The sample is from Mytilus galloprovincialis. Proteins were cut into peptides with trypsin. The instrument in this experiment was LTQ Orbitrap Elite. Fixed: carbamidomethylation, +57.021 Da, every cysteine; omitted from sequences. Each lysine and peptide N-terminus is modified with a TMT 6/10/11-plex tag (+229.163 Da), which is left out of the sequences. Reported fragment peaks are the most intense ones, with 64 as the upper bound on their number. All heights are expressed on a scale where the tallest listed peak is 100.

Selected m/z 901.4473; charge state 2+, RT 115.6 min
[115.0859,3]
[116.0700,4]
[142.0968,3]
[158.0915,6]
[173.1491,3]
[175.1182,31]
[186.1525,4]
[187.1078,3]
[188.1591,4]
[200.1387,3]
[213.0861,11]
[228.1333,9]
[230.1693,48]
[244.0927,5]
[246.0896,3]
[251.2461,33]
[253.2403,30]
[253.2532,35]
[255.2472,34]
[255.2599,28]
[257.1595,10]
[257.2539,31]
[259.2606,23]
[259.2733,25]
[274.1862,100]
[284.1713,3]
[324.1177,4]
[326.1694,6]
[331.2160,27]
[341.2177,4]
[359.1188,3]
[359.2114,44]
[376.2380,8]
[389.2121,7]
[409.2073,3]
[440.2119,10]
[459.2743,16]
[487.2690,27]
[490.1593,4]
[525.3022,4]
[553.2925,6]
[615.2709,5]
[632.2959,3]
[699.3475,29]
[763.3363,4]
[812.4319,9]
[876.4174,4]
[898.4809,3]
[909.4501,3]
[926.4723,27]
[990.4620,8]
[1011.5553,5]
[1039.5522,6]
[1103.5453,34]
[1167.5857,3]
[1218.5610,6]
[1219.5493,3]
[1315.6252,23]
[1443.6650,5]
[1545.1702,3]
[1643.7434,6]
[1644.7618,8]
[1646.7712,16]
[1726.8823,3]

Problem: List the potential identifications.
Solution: EQPDLNLMNEDVR, probability 0.99

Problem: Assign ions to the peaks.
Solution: {"158.09": "y1-NH3", "175.12": "y1", "200.14": "int. LN-CO", "213.09": "int. PD", "228.13": "int. LN", "230.17": "tag ion", "244.09": "int. NE", "246.09": "int. MN", "257.16": "y2-NH3", "274.19": "y2", "326.17": "int. PDL", "331.22": "a1", "341.22": "int. LNL", "359.12": "int. NED", "359.21": "b1", "389.21": "y3", "440.21": "int. PDLN", "459.27": "a2", "487.27": "b2", "490.16": "int. MNED", "553.29": "int. PDLNL", "615.27": "y5-NH3", "632.30": "y5", "699.35": "b4", "763.34": "y6", "812.43": "b5", "876.42": "y7", "898.48": "a6", "909.45": "b6-NH3", "926.47": "b6", "990.46": "y8", "1011.56": "a7", "1039.55": "b7", "1103.55": "y9", "1218.56": "y10", "1315.63": "y11"}

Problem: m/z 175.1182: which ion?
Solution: The ion at m/z 175.1182 is y1, corresponding to the last residue (R), charge 1+.

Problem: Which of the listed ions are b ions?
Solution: b1, b2, b4, b5, b6 and b7.